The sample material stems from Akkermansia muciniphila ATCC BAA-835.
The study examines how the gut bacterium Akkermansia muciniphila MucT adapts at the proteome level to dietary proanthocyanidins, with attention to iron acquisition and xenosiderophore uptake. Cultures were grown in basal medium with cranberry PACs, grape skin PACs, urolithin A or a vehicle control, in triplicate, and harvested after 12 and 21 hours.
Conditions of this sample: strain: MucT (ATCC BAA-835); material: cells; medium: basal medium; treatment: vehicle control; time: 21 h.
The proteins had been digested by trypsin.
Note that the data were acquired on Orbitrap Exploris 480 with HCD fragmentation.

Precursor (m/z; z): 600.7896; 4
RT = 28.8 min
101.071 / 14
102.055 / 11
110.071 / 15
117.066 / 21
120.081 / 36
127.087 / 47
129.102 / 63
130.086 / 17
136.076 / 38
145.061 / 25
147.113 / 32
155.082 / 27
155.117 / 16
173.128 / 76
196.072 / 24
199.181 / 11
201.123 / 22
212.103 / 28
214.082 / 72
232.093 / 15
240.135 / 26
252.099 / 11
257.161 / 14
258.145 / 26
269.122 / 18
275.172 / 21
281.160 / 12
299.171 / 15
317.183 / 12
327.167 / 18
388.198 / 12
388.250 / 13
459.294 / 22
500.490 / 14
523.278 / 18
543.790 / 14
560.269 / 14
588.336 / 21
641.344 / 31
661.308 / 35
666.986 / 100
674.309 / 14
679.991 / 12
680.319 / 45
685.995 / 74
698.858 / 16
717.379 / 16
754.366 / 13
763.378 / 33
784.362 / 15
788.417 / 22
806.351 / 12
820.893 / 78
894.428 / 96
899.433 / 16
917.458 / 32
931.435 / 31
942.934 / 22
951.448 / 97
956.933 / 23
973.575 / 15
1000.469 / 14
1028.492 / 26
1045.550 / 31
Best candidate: GSSLGPNFDEDHVKEAEEALQK - 0.99
Mass error: +2.2 ppm; Cleavages seen: 18 of 21; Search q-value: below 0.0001; Species: Akkermansia muciniphila; Observed mass: 2399.129 Da
Assignments: y17+++ 666.986, y16++ 951.448, y15++ 894.428, y14++ 820.893, int. SL-CO 173.128, y18+++ 685.995, b3-H2O+ 214.082, y1-H2O+ 129.102, int. GP-CO 127.087, F immonium 120.081, y13++ 763.378, y8+ 917.458, y1+ 147.113, y9+ 1045.550, y11++ 641.344, int. PN 212.103, int. GP 155.082, y18++ 1028.492, y2-NH3+ 258.145, b2+ 145.061, y16-NH3++ 942.934, int. SL 201.123, y4+ 459.294, y7+ 788.417, y5+ 588.336, a2+ 117.066, y2+ 275.172, y9++ 523.278, b4-H2O+ 327.167, y1-NH3+ 130.086, y12++ 698.858, y6+ 717.379, H immonium 110.071, b3+ 232.093, Q immonium 101.071, y2-H2O+ 257.161, E immonium 102.055